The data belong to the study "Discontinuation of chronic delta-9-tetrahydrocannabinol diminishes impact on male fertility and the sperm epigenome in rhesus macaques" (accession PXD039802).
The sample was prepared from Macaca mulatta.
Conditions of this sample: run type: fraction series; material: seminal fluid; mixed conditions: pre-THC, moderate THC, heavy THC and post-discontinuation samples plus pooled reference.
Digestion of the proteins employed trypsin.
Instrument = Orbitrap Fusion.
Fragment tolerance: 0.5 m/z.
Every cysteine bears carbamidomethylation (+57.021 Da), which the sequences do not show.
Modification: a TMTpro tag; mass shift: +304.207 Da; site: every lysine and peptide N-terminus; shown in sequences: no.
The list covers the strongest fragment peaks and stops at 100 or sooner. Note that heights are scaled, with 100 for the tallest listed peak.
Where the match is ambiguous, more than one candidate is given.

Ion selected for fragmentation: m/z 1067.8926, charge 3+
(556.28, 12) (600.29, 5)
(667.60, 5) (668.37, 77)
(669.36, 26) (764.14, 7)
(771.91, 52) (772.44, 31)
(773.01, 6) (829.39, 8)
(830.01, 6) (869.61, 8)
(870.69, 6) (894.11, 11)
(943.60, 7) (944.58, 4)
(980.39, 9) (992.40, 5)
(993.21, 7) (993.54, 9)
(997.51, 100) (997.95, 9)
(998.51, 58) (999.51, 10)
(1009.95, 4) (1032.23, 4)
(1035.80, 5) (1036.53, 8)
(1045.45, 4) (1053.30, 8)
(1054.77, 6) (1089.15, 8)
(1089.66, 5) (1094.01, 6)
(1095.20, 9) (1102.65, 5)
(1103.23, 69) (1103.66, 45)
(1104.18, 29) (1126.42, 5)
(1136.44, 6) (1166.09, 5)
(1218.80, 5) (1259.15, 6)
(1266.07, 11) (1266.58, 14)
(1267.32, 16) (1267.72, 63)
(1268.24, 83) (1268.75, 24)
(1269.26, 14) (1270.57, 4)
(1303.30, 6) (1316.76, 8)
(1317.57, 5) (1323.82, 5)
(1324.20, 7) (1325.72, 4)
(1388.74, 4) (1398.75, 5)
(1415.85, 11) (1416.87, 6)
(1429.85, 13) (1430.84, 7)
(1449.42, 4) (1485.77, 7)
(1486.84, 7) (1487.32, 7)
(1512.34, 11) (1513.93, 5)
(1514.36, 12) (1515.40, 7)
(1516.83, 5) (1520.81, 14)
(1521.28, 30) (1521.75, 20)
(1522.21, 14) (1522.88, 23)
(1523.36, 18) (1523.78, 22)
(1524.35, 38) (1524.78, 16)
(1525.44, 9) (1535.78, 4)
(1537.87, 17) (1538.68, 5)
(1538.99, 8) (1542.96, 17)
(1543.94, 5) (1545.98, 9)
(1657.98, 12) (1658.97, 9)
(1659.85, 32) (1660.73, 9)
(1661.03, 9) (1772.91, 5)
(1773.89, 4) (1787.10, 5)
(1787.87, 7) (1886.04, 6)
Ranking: {"TFDPTTSYVVEDLKPNTEYAFR": "firm, 99%"}
Calculated mass: 3200.6527 Da
Error: +1.0 ppm
Share of listed intensity explained: 43%
Protein match: Receptor-type tyrosine-protein phosphatase S (PTPRS, F7HGA1)
Protein positions: 572-593
Taxon: Macaca mulatta
Observed mass: 3200.656 Da
Order not fixed by the main ion series: T1-D3, P4-S7, P15-E18, Y19-F21
Assigned peaks: 556.28: y4; 668.37: b3; 669.36: b3 isotope; 771.91: y10^2; 829.39: y11^2; 894.11: y12^2; 943.60: y13^2; 980.39: y8-NH3; 993.21: y14^2; 997.51: y8; 1036.53: b7-H2O; 1054.77: b7; 1103.23: b14^2; 1267.72: y19^2; 1316.76: b9; 1317.57: b9 isotope; 1323.82: b18^2; 1415.85: b10; 1416.87: b10 isotope; 1429.85: y9; 1430.84: y9 isotope; 1514.36: b21^2; 1542.96: y10; 1543.94: y10 isotope; 1657.98: y11; 1658.97: y11 isotope; 1659.85: b12; 1660.73: b12 isotope; 1772.91: b13; 1773.89: b13 isotope; 1787.10: y12; 1886.04: y13